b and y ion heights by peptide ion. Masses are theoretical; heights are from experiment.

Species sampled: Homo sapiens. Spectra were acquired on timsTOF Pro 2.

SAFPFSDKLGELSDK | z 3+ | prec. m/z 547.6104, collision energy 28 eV
> {306.145, 255} = b3
> {349.172, 223} = y3
> {381.206, 323} = y7(2+)
> {546.283, 267} = y10(2+)
> {591.298, 284} = y5
> {619.817, 202} = y11(2+)
> {648.320, 199} = y6
> {668.343, 1000} = y12(2+)
> {741.877, 229} = y13(2+)
> {752.325, 126} = b7
> {761.404, 390} = y7
> {1004.526, 205} = y9
> {1050.526, 158} = b10
> {1091.558, 158} = y10
> {1238.626, 129} = y11

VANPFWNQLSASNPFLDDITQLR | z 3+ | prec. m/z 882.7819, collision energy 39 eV
> {517.309, 814} = y4
> {609.330, 948} = y10(2+)
> {630.393, 691} = y5
> {715.356, 794} = b6
> {745.420, 433} = y6
> {829.399, 752} = b7
> {860.447, 990} = y7
> {957.458, 680} = b8
> {973.531, 464} = y8
> {1120.600, 433} = y9
> {1133.069, 1000} = y19(2+)
> {1157.574, 474} = b10
> {1217.652, 443} = y10
> {1228.611, 485} = b11
> {1238.616, 773} = y21(2+)

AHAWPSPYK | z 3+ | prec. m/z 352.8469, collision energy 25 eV
> {280.140, 1000} = b3
> {310.176, 566} = y2
> {407.229, 595} = y3
> {466.220, 867} = b4
> {493.248, 503} = y8(2+)
> {494.261, 382} = y4
> {591.314, 324} = y5

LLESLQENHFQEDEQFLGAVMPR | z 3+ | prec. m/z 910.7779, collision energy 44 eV
> {356.218, 376} = b3
> {403.212, 327} = y3
> {443.250, 301} = b4
> {502.281, 288} = y4
> {556.334, 248} = b5
> {573.318, 332} = y5
> {574.300, 274} = y10(2+)
> {630.339, 947} = y6
> {670.336, 155} = b11(2+)
> {684.393, 177} = b6
> {734.857, 208} = b12(2+)
> {743.423, 239} = y7
> {792.370, 358} = b13(2+)
> {813.435, 155} = b7
> {856.892, 412} = b14(2+)
> {890.492, 1000} = y8
> {920.921, 500} = b15(2+)
> {959.449, 580} = y16(2+)
> {994.455, 398} = b16(2+)
> {1018.550, 310} = y9
> {1023.971, 292} = y17(2+)
> {1064.537, 217} = b9
> {1079.508, 341} = b18(2+)
> {1115.027, 106} = b19(2+)
> {1144.542, 376} = y19(2+)
> {1147.593, 40} = y10
> {1188.058, 234} = y20(2+)
> {1252.579, 398} = y21(2+)
> {1309.121, 265} = y22(2+)
> {1391.662, 177} = y12
> {1468.707, 230} = b12

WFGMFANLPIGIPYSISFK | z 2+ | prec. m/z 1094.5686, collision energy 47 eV
> {294.181, 1000} = y2
> {381.213, 685} = y3
> {581.329, 485} = y5
> {669.285, 392} = b5
> {740.323, 746} = b6
> {841.445, 854} = y7
> {854.365, 746} = b7
> {967.449, 469} = b8
> {1011.551, 446} = y9
> {1177.586, 277} = b10
> {1221.688, 639} = y11
> {1347.692, 269} = b12

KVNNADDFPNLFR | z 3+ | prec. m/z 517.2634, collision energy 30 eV
> {264.150, 477} = b5(2+)
> {322.187, 195} = y2
> {323.687, 429} = y5(2+)
> {397.221, 429} = y6(2+)
> {435.271, 151} = y3
> {456.257, 275} = b4
> {527.294, 242} = b5
> {549.314, 295} = y4
> {558.259, 332} = b10(2+)
> {642.321, 362} = b6
> {646.367, 1000} = y5
> {688.336, 386} = b12(2+)
> {711.344, 221} = y12(2+)
> {757.348, 738} = b7
> {793.436, 94} = y6
> {904.416, 188} = b8
> {908.462, 285} = y7
> {1023.489, 232} = y8

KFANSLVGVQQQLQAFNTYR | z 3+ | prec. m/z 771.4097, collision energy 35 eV
> {331.187, 65} = b6(2+)
> {338.182, 83} = y2
> {347.208, 75} = b3
> {386.193, 69} = y6(2+)
> {409.232, 117} = b8(2+)
> {439.230, 79} = y3
> {458.766, 100} = b9(2+)
> {461.251, 64} = b4
> {506.764, 135} = y8(2+)
> {522.795, 111} = b10(2+)
> {548.283, 151} = b5
> {553.273, 209} = y4
> {570.793, 87} = y9(2+)
> {586.825, 135} = b11(2+)
> {634.823, 111} = y10(2+)
> {650.854, 317} = b12(2+)
> {661.367, 154} = b6
> {698.852, 127} = y11(2+)
> {700.341, 550} = y5
> {707.396, 56} = b13(2+)
> {760.435, 247} = b7
> {771.378, 569} = y6
> {771.425, 95} = b14(2+)
> {776.897, 138} = y13(2+)
> {806.944, 172} = b15(2+)
> {817.457, 256} = b8
> {826.431, 40} = y14(2+)
> {880.478, 125} = b16(2+)
> {899.437, 1000} = y7
> {916.525, 338} = b9
> {937.500, 57} = b17(2+)
> {983.511, 47} = y17(2+)
> {988.023, 37} = b18(2+)
> {1012.521, 331} = y8
> {1019.029, 102} = y18(2+)
> {1044.584, 206} = b10
> {1140.580, 208} = y9
> {1172.642, 88} = b11
> {1268.638, 83} = y10
> {1300.701, 73} = b12
> {1396.697, 63} = y11
> {1413.785, 45} = b13
> {1552.787, 50} = y13

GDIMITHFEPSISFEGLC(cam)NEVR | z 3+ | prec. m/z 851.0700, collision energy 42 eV
> {274.187, 493} = y2
> {403.230, 313} = y3
> {458.223, 387} = b8(2+)
> {488.729, 586} = y8(2+)
> {517.273, 447} = y4
> {522.745, 993} = b9(2+)
> {530.264, 460} = b5
> {562.264, 1000} = y9(2+)
> {614.787, 413} = b11(2+)
> {631.312, 60} = b6
> {662.322, 833} = y11(2+)
> {671.329, 633} = b12(2+)
> {677.304, 600} = y5
> {714.845, 547} = b13(2+)
> {754.364, 273} = y13(2+)
> {768.371, 333} = b7
> {788.379, 667} = b14(2+)
> {790.388, 380} = y6
> {847.409, 854} = y7
> {852.901, 367} = b15(2+)
> {881.411, 520} = b16(2+)
> {892.420, 347} = y15(2+)
> {915.439, 567} = b8
> {976.452, 507} = y8
> {1044.482, 453} = b9
> {1074.990, 606} = b19(2+)
> {1123.520, 280} = y9
> {1141.535, 133} = b10
> {1210.552, 247} = y10
> {1228.567, 67} = b11
> {1323.636, 280} = y11
> {1341.651, 267} = b12
> {1410.668, 313} = y12

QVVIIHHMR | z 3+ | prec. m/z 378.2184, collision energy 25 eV
> {306.159, 1000} = y2
> {347.184, 807} = y5(2+)
> {403.726, 562} = y6(2+)
> {443.218, 404} = y3
> {580.277, 474} = y4
> {693.361, 643} = y5
> {806.445, 374} = y6

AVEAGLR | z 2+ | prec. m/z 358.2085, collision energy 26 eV
> {288.203, 167} = y2
> {300.155, 81} = b3
> {345.224, 127} = y3
> {371.193, 136} = b4
> {545.304, 1000} = y5
> {644.373, 81} = y6

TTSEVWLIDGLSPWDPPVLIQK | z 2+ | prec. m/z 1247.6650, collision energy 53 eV
> {275.171, 733} = y2
> {290.135, 483} = b3
> {388.255, 508} = y3
> {501.340, 808} = y4
> {518.246, 825} = b5
> {697.461, 433} = y6
> {704.325, 833} = b6
> {794.513, 742} = y7
> {817.409, 567} = b7
> {909.540, 508} = y8
> {930.493, 567} = b8
> {1045.520, 692} = b9
> {1102.542, 425} = b10
> {1192.672, 483} = y10
> {1215.626, 408} = b11
> {1279.704, 567} = y11
> {1302.658, 708} = b12
> {1449.810, 392} = y13
> {1564.837, 167} = y14
> {1677.921, 1000} = y15

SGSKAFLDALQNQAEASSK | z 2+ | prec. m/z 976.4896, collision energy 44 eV
> {360.188, 1000} = b4
> {806.404, 682} = b8
> {834.395, 531} = y8
> {962.454, 903} = y9
> {990.525, 398} = b10
> {1118.584, 469} = b11
> {1521.754, 80} = y14

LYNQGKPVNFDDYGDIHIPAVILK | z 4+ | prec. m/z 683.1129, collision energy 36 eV
> {373.281, 357} = y3
> {391.198, 589} = b3
> {445.795, 977} = y8(2+)
> {450.751, 589} = b8(2+)
> {472.349, 582} = y4
> {502.337, 845} = y9(2+)
> {576.278, 597} = b5
> {581.306, 496} = b10(2+)
> {588.361, 1000} = y11(2+)
> {640.439, 729} = y6
> {669.893, 659} = y12(2+)
> {704.373, 419} = b6
> {727.406, 520} = y13(2+)
> {753.523, 566} = y7
> {777.865, 636} = b13(2+)
> {784.920, 496} = y14(2+)
> {858.454, 326} = y15(2+)
> {890.582, 434} = y8
> {900.494, 434} = b8
> {915.475, 736} = y16(2+)
> {920.431, 333} = b16(2+)
> {1003.666, 233} = y9
> {1013.536, 946} = y18(2+)
> {1045.503, 721} = b18(2+)
> {1129.547, 442} = b20(2+)
> {1453.805, 488} = y13